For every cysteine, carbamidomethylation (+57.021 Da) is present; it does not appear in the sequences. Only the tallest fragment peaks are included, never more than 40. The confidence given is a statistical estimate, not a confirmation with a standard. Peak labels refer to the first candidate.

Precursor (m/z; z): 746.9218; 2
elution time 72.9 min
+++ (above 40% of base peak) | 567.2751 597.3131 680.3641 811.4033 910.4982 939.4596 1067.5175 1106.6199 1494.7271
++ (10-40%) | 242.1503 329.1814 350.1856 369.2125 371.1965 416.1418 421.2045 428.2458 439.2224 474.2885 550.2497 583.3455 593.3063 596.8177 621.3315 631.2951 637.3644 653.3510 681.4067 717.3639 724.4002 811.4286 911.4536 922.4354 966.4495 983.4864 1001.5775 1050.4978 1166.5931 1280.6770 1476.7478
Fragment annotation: y6 637.36 | y7 724.40 | y8 811.43 | y9 910.50 | y11 1106.62 | y13 1280.68 | b6 583.35 | b4-H2O 369.21
What it could be:
1. VISSPVVSSPIHALS (confidence 0.90)
Modified residues: none
Formula: C67H113N17O21
Precursor error: -0.4 ppm
Explained intensity: 25%
Cleavages seen: 6 of 14
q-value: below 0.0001
Neutral mass: 1491.829 Da
Residues whose order the peaks leave open: V1-I2, P5-V6, P10-S15

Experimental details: The biological material was derived from Schizosaccharomyces pombe 927. Cleavage enzyme: trypsin. The experiment used timsTOF Pro as its mass spectrometer.